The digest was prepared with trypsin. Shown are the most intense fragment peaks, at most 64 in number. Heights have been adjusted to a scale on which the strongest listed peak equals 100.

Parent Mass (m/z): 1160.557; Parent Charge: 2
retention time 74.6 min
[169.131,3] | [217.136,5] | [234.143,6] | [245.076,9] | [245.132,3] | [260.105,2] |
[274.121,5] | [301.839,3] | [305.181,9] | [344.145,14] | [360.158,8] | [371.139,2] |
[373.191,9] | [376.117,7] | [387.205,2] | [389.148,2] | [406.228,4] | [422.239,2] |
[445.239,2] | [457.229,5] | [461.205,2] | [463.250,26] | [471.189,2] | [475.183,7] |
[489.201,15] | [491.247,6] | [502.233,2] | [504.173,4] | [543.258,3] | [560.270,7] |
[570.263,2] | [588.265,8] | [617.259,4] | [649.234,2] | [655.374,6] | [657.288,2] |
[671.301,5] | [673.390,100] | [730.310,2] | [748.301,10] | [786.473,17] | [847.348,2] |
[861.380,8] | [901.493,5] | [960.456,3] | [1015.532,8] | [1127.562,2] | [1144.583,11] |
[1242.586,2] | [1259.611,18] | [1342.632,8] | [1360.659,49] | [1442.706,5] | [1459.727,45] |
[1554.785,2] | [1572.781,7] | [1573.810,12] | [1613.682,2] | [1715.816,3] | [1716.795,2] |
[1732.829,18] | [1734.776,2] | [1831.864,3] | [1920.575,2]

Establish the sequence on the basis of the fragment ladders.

Charge 2+ and m/z 1160.557 put the neutral mass of the precursor at 2319.099 Da.

With water plus a proton (19.018) as the starting point, the y ladder from the C-terminus reads:
y2 234.143: +215.125 = a gap (could be K + S, in either order)
y3 305.181: +71.038 = A
y4 406.228: +101.047 = T
y5 463.250: +57.022 = G
y7 673.390: +210.140 = a gap (could be L/I + P, in either order)
y8 786.473: +113.083 = L/I
y9 901.493: +115.020 = D
y10 1015.532: +114.039 = N
y11 1144.583: +129.051 = E
y12 1259.611: +115.028 = D
y13 1360.659: +101.048 = T
y14 1459.727: +99.068 = V
y16 1732.829: +273.102 = a gap (could be C(+57.02) + L/I, or S + W, in either order)
The gap from the last y ion to the whole peptide (MH+) is 587.28, which corresponds to an unresolved gap

b fragments, read from the N-terminus, starting with one proton (1.007):
b2 245.132: +244.125 = a gap (could be F + P, or L/I + M, in either order)
b3 360.158: +115.026 = D
b4 489.201: +129.043 = E
b5 588.265: +99.064 = V
b6 748.301: +160.036 = C(+57.02)
b7 861.380: +113.079 = L/I
b8 960.456: +99.076 = V

Reading, N- to C-terminus: [gap 244.125]DEVC(+57.02)LVTDENDL[gap 210.140]GTA[gap 215.125] (unresolved stretches are given as masses). L = Leu or Ile.

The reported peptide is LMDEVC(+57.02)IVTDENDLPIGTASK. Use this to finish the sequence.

- LM: calculated 244.125, observed 244.125
- PI: calculated 210.137, observed 210.140
- SK: calculated 215.127, observed 215.125
Calculated mass 2319.097 Da; observed 2319.099 Da.

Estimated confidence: 99%
Annotated peaks:
mz,ion
217.136,a2+
234.143,y2+
245.076,int DE
245.132,b2+
260.105,int VC(+57.02)
274.121,int C(+57.02)I
305.181,y3+
344.145,int DEV
360.158,b3+
371.139,int EVC(+57.02)-H2O
373.191,int VC(+57.02)I
376.117,int MDE
389.148,int EVC(+57.02)
406.228,y4+
445.239,y5-H2O+
461.205,a4+
463.250,y5+
471.189,b4-H2O+
475.183,int MDEV
489.201,b4+
502.233,int EVC(+57.02)I
504.173,int DEVC(+57.02)
560.270,a5+
570.263,b5-H2O+
588.265,b5+
655.374,y7-H2O+
673.390,y7+
748.301,b6+
786.473,y8+
861.380,b7+
901.493,y9+
960.456,b8+
1015.532,y10+
1127.562,y11-NH3+
1144.583,y11+
1242.586,y12-NH3+
1259.611,y12+
1342.632,y13-H2O+
1360.659,y13+
1442.706,y14-NH3+
1459.727,y14+
1554.785,y15-H2O+
1715.816,y16-NH3+
1732.829,y16+